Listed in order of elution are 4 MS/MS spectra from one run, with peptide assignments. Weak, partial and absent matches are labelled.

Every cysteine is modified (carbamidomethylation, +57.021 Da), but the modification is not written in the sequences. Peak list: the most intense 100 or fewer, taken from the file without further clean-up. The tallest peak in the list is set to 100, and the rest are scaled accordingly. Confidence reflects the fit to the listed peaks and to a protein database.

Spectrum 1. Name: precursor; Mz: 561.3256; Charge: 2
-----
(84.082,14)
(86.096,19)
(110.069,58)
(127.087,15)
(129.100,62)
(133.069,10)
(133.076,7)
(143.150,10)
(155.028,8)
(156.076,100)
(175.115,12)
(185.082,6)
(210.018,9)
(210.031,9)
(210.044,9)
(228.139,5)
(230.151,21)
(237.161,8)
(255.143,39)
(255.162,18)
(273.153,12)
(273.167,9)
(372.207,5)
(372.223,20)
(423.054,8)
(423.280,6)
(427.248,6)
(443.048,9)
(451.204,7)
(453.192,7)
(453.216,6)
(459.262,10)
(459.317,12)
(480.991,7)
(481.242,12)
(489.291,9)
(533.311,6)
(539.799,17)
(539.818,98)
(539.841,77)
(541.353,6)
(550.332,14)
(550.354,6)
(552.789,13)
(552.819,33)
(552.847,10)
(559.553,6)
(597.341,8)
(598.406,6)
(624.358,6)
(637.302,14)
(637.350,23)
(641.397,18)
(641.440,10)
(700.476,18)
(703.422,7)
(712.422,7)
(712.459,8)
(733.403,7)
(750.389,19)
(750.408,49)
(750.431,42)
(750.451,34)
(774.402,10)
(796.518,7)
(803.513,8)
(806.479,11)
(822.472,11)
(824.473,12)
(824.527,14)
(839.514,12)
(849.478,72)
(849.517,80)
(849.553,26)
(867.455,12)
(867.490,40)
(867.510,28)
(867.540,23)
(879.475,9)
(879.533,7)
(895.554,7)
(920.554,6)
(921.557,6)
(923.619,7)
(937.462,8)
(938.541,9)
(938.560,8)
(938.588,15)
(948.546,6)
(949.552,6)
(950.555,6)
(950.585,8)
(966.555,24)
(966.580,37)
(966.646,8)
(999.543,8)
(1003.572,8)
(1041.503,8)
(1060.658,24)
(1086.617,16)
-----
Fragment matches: 86.096 imm. L/I, 110.069 imm. H, 156.076 y1+, 255.143 y2+, 273.153 b2+, 372.223 b3+, 481.242 y4+, 489.291 y8++, 552.819 p-NH3++, 637.350 y5+, 641.397 b5+, 733.403 y6-NH3+, 750.431 y6+, 849.478 y7+, 867.510 b7+, 948.546 b8-H2O+, 949.552 b8-H2O+ 13C, 950.555 b8-H2O+ 13C2, 966.580 b8+
Candidates, best first:
* [Carbamyl]-TKVLRPEVH | 85%
Order taken from the database: P6-E7

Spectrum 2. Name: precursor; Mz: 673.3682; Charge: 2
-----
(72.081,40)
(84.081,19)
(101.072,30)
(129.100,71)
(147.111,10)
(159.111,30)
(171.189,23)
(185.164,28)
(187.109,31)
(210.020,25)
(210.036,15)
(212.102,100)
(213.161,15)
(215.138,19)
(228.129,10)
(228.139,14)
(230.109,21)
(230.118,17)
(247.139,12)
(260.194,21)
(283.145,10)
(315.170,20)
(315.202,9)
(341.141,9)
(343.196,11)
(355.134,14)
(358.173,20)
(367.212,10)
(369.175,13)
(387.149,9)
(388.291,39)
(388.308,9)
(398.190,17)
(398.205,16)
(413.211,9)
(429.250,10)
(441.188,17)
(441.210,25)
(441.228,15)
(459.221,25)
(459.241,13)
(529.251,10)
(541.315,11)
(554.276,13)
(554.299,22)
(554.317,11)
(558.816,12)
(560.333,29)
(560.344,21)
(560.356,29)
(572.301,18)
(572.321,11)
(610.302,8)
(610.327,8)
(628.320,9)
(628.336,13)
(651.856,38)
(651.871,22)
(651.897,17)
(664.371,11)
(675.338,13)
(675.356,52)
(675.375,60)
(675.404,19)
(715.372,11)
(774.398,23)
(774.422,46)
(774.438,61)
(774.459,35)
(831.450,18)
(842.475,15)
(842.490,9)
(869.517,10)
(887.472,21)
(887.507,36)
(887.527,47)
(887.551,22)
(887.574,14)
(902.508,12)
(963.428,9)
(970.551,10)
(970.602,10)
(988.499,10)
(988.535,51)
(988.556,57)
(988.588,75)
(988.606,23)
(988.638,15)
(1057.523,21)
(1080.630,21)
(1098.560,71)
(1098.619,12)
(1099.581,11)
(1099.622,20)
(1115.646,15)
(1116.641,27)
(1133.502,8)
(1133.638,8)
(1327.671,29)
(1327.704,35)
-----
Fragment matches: 72.081 imm. V, 84.081 imm. K-NH3, 101.072 imm. Q, 147.111 y1+, 212.102 b2-H2O+, 230.118 b2+, 260.194 y2+, 341.141 b3-NH3+, 343.196 internal QTL, 358.173 b3+, 387.149 internal VDGD, 388.291 y3+, 441.210 b4-H2O+, 459.221 b4+, 554.299 b5-H2O+, 558.816 y10++, 560.344 y5+, 572.301 b5+, 664.371 p-H2O++, 675.375 y6+, 774.438 y7+, 869.517 y8-H2O+, 887.527 y8+, 970.551 y9-H2O+, 988.556 y9+, 1098.619 y10-H2O+, 1099.581 y10-NH3+, 1116.641 y10+
Candidates, best first:
* [Carbamyl]-SVQTLVDGDKLK | 85%
Order taken from the database: S1-V2, G8-D9

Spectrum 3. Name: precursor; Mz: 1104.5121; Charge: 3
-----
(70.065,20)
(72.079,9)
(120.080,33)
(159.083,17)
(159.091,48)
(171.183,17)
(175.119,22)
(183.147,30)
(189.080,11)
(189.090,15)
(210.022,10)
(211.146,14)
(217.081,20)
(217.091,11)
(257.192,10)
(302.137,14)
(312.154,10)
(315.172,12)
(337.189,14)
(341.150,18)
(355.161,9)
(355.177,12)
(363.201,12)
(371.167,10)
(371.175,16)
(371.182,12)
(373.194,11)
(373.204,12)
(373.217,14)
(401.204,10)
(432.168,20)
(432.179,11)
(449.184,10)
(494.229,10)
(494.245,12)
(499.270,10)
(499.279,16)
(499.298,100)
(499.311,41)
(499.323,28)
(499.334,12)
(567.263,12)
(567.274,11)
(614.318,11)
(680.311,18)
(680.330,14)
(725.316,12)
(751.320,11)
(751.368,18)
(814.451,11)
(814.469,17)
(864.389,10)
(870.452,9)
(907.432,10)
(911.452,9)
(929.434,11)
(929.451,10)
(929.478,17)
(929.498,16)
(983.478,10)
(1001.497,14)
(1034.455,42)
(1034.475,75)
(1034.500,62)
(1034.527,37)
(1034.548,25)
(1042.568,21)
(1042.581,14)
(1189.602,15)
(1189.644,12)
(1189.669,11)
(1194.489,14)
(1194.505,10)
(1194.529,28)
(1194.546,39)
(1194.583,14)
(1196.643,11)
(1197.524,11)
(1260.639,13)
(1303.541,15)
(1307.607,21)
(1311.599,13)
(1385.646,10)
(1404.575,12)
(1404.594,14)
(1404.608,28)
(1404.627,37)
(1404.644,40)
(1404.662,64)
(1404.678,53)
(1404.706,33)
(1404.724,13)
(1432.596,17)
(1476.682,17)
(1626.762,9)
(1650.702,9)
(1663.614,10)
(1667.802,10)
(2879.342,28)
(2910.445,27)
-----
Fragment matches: 70.065 imm. P, 72.079 imm. V, 120.080 imm. F, 159.091 imm. W, 175.119 y1+, 189.090 a2+, 217.081 b2+, 312.154 internal PVD, 355.177 internal PWA, 363.201 y3+, 371.175 internal PLC, 432.168 b4+, 449.184 internal DFW, 494.245 y4+, 680.311 y5+, 751.368 y6+, 1034.500 y8+, 1194.529 y9+, 1197.524 y19-H2O++, 1307.607 y10+, 1311.599 b13+, 1404.662 y11+, 1626.762 b15-H2O+, 2879.342 y24+
Candidates, best first:
* SENTPANGKTPVDFWFDPLCPWAWMTSR as its M+1 isotope | 85%
Order taken from the database: S1-E2, N3-T4, P5-D13, F14-D17, P21-W22, T26-S27

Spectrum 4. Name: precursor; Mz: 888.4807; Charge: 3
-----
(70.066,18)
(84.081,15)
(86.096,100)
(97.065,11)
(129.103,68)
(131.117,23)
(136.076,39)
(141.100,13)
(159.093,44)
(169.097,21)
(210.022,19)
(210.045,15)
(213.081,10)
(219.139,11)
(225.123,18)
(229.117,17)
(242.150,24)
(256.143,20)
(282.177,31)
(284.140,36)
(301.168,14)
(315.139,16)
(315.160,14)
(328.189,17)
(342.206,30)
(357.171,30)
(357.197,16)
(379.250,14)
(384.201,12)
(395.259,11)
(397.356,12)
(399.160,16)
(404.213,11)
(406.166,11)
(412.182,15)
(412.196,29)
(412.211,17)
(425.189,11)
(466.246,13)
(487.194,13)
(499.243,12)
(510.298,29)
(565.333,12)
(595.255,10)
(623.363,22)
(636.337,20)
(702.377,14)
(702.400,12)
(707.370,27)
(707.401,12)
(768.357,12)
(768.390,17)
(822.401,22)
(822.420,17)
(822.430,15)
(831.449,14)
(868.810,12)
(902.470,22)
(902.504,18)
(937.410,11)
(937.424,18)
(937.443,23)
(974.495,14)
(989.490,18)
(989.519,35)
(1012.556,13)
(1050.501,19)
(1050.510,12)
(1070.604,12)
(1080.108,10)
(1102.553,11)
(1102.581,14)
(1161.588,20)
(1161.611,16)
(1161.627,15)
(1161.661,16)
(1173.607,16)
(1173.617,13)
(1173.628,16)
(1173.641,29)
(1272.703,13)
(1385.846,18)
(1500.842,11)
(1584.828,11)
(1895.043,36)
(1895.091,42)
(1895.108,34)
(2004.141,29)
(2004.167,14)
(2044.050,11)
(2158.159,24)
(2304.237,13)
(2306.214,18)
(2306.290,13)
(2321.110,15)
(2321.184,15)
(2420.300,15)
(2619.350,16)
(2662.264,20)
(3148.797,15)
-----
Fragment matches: 70.066 imm. P, 84.081 imm. K-NH3, 86.096 imm. L/I, 129.103 y1-H2O+, 159.093 imm. W, 225.123 b2-NH3+, 242.150 b2+, 315.160 y3-H2O+, 357.171 b3+, 404.213 y4+, 412.196 internal PWQ, 702.400 y7+, 768.357 b6+, 902.470 y9+, 989.490 y10+, 1102.581 y11+, 1173.617 y12+, 1272.703 y13+, 1895.043 y19+, 2306.214 y22+
Candidates, best first:
* LQDPWQPALLDLVALSAEAARAEGK as its M+1 isotope | 80%
* LQDPWQ[Deamidated]PALLDLVALSAEAARAEGK | 10%
Deamidation and a 13C precursor both add about 1 Da.

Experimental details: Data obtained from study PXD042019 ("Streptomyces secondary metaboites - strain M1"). The sample was sourced from Streptomyces globisporus. A Streptomyces globisporus isolate (strain M1) from the rhizosphere of a traditional medicinal plant was characterised as a source of antimicrobial secondary metabolites. Its intracellular proteome from mycelium of a three-day broth culture was profiled by a single label-free shotgun proteomics run. Sample details: strain: M1 (rhizosphere isolate); material: mycelium (intracellular proteins); time: 3 days; extract: tryptic/Lys-C peptides of TCA-precipitated protein. Proteins were subjected to digestion with trypsin. Note that the instrument was TripleTOF 5600.